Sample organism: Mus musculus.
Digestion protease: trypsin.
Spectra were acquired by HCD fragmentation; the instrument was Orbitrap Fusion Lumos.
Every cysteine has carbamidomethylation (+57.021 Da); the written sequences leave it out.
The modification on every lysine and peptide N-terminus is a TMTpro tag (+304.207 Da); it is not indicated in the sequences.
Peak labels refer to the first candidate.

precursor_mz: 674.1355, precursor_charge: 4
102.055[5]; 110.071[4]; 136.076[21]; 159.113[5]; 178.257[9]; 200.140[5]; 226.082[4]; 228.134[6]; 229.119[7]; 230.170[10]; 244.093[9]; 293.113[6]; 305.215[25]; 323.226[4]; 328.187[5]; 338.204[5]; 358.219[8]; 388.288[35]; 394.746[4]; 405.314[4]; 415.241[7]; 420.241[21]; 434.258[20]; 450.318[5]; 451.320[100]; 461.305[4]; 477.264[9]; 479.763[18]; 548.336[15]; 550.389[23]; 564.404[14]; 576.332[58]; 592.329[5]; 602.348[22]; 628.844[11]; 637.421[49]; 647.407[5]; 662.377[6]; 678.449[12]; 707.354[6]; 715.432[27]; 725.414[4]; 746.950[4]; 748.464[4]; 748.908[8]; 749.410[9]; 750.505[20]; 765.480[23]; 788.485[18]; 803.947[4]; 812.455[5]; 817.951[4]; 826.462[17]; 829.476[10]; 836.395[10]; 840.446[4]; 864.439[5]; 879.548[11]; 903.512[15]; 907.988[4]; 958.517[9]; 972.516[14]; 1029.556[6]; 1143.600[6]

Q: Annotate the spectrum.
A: y1 +K 451.320, y2 +V 550.389, y3 +S 637.421, y4 +I 750.505, y5 +E 879.548, b1 +N[Deamidated] 420.241, b2 +G 477.264, b3 +V 576.332, b5 +VL 788.485, b6 +D 903.512, b10++ 826.462, b11++ +Y 907.988, b12++ +E 972.516, b10-NH3++ 817.951, a3 548.336, internal LD 229.119, internal YE 293.113, internal VLD 328.187, internal NDK 662.377, internal KYE 725.414, internal SNDK 749.410, internal DKYE 840.446, immonium E 102.055, immonium Y 136.076, whole tag 305.215

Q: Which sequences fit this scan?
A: N[Deamidated]GVVLDSNDKYEISVK, probability 99%

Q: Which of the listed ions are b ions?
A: b1, b2, b3, b5, b6, b10, b11 and b12.

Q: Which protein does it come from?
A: Titin (Ttn, A2ASS6), residues 2749 to 2764.